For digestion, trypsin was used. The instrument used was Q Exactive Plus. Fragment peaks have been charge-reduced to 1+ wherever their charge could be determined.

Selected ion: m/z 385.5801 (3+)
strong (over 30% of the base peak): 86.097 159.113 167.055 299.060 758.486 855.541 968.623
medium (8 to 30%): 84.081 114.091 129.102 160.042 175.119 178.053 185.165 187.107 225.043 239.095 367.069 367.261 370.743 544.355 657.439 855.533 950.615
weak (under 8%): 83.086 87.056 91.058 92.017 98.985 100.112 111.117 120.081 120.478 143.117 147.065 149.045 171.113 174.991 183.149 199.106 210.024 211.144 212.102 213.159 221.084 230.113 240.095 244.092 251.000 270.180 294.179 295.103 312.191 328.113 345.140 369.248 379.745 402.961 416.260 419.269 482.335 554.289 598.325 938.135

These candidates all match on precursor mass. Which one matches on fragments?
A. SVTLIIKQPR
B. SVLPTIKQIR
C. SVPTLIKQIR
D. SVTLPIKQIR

Candidate B. In terms of matched b and y ions, the counts are 3 for A, 9 for B, 6 for C and 6 for D.

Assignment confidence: 99%
Peak assignments: 84.081 = imm(K-NH3) | 86.097 = imm(L/I) | 159.113 = a2+ | 171.113 = internal PT-CO | 175.119 = y1+ | 183.149 = internal LP-CO | 185.165 = internal VL-CO | 187.107 = b2+ | 199.106 = internal PT | 211.144 = internal LP | 213.159 = internal VL | 294.179 = internal LPT-H2O | 312.191 = internal LPT | 370.743 = y6-H2O++ | 379.745 = y6++ | 416.260 = y3+ | 419.269 = y7-H2O++ | 544.355 = y4+ | 657.439 = y5+ | 758.486 = y6+ | 855.541 = y7+ | 950.615 = y8-H2O+ | 968.623 = y8+